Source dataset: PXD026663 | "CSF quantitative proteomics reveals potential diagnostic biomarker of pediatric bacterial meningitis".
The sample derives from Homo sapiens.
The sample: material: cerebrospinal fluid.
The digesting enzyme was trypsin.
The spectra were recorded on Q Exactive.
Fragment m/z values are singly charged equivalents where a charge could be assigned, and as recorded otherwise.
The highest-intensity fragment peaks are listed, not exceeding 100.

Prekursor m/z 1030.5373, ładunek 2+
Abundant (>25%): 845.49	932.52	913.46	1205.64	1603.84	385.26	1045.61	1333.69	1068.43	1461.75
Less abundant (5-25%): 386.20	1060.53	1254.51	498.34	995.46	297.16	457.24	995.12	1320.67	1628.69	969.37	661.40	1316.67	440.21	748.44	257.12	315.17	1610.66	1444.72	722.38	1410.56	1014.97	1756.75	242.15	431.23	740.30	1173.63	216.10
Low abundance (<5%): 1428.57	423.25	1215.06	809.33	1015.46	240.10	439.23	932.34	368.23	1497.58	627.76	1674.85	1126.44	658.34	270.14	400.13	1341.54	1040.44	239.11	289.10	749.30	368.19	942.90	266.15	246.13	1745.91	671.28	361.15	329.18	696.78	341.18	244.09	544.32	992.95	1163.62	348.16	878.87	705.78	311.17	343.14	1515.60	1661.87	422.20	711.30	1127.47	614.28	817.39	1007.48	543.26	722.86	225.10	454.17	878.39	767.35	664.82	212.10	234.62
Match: (cam)-GTVAAPSVFIFPPSDEQLK (doubtful, 30%); alternatively something unlisted (leaning, 70%)
Precursor neutral mass: 2059.060 Da
Identified fragments: y8 = 913.46; y9 = 1060.53; y10 = 1173.63; y11 = 1320.67; y14 = 1603.84; y16 = 1745.91; b2 = 216.10; b3 = 315.17; b4 = 386.20; b5 = 457.24; b3-H2O = 297.16; b4-H2O = 368.19; b5-H2O = 439.23; b8-H2O = 722.38; int. VAA = 242.15; int. PSVF = 431.23